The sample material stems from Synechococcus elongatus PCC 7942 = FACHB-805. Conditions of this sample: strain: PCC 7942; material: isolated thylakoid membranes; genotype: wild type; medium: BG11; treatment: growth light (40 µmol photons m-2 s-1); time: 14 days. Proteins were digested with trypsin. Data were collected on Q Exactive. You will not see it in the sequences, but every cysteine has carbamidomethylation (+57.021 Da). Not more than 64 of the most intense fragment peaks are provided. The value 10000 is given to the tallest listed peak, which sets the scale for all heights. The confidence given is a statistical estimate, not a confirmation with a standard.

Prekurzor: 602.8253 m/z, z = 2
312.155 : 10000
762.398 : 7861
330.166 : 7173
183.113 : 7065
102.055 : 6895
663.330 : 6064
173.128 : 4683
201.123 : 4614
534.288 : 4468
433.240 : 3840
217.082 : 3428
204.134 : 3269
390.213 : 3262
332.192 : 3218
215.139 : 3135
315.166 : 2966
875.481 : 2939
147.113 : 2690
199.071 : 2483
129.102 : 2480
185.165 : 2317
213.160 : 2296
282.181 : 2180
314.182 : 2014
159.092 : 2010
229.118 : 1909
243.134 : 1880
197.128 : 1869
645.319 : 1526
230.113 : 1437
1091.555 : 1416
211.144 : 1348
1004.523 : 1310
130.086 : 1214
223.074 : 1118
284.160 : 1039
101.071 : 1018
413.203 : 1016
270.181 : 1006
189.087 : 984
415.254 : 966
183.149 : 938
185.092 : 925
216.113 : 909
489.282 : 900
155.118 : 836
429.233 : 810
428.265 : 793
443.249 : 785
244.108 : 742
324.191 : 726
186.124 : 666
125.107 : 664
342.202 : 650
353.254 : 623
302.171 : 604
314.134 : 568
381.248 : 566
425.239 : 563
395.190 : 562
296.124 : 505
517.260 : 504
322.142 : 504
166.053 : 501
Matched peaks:
immonium Q	101.07
immonium E	102.06
y1-H2O+	129.10
y1-NH3+	130.09
y1+	147.11
a2+	173.13
b2-H2O+	183.11
internal-IV-CO	185.17
y2-H2O+	186.12
internal-SE-CO	189.09
internal-SE-H2O	199.07
b2+	201.12
y2+	204.13
internal-IV	213.16
internal-EI-CO	215.14
internal-SE	217.08
internal-VE	229.12
internal-TQ	230.11
internal-EI	243.13
a3+	302.17
b3-H2O+	312.16
y3-H2O+	314.18
y3-NH3+	315.17
internal-EIV-H2O	324.19
b3+	330.17
y3+	332.19
internal-EIV	342.20
a4+	415.25
b4-H2O+	425.24
internal-SEIV	429.23
y4+	433.24
b4+	443.25
y5-NH3+	517.26
y5+	534.29
y6-H2O+	645.32
y6+	663.33
y7+	762.40
y8+	875.48
y9+	1004.52
y10+	1091.56
Proposed peptide: LSEIVETTQGK
Confidence: 0.99
Competing matches: n/a
Modified residues: none
Calculated monoisotopic mass: 1203.6347 Da
Backbone bonds with an ion: 10 of 10
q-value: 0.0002
Order not fixed by the main ion series: none